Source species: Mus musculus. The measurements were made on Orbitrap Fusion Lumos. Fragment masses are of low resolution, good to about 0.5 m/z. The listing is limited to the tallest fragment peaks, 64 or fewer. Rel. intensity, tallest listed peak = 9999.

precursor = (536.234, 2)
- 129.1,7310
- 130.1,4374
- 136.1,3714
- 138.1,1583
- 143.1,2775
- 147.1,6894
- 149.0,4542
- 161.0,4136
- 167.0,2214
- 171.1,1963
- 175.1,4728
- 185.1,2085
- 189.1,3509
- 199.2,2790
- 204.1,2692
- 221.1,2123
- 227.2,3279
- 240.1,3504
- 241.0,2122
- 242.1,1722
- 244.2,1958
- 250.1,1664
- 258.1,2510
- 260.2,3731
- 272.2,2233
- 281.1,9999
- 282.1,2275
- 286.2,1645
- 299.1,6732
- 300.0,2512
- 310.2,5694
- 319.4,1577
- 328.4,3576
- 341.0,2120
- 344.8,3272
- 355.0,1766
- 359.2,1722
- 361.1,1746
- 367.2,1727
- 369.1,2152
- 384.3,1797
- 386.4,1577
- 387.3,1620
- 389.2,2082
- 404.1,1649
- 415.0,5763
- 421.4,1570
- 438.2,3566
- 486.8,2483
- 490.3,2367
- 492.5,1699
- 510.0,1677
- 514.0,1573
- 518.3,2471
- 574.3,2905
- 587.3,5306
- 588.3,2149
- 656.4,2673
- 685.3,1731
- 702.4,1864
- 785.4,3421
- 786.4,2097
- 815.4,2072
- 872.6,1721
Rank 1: TSES[+79.9663]PTELK - 0.50; or STPTES[+79.9663]ELK - 0.45
The evidence is split between these peptides.
Measured neutral mass: 1070.453 Da
Annotation (top candidate):
129.1,y1-H2O
147.1,y1
161.0,a2
171.1,b2-H2O
189.1,b2
260.2,y2
387.3,b4-H3PO4
389.2,y3
490.3,y4
587.3,y5
588.3,y5+i
656.4,y6-H3PO4
785.4,y7-H3PO4
786.4,y7-H3PO4+i